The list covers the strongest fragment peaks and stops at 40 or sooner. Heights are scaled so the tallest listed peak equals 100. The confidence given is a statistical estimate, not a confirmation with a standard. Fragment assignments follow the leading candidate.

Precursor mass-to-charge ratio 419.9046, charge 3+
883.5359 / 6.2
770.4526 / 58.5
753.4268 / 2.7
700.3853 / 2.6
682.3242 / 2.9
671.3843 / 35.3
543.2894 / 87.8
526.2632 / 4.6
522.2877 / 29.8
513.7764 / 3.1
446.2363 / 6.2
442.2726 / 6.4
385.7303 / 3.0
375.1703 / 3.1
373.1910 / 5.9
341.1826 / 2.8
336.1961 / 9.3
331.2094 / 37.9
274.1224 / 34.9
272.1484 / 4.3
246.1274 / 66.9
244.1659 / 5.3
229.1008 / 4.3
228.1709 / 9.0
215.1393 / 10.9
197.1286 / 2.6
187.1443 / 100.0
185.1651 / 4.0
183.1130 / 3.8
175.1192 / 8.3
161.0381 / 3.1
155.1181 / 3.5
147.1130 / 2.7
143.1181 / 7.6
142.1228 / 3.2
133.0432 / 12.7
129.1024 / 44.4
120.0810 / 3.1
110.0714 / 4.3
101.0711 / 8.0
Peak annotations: y1 = 175.1192; y3 = 331.2094; y4 = 446.2363; y5 = 543.2894; y5 2+ = 272.1484; y6 = 671.3843; y6 2+ = 336.1961; y7 = 770.4526; y7 2+ = 385.7303; y8 = 883.5359; y8 2+ = 442.2726; y9 2+ = 522.2877; b2 = 215.1393; b3 = 375.1703; y5-NH3 = 526.2632; y7-NH3 = 753.4268; y9-NH3 2+ = 513.7764; b2-H2O = 197.1286; a2 = 187.1443; int(VK) = 228.1709; int(LC(+57.02)-CO) = 246.1274; int(LC(+57.02)) = 274.1224; int(KPD) = 341.1826; int(C(+57.02)IV) = 373.1910; imm(C(cam)) = 133.0432
Sequence: TLC(+57.02)IVKPDGVR (99%)
Intensity explained: 84%
Measured neutral mass: 1256.692 Da

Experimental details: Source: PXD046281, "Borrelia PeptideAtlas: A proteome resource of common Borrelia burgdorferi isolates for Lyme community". The sample is from Borreliella burgdorferi. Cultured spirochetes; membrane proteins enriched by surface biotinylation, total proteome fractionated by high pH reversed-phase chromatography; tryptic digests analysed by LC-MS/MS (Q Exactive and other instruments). The sample: run type: fraction series; strain: B31-5A4; extract: total proteome, high pH reversed-phase fractionation; fraction: fraction 7.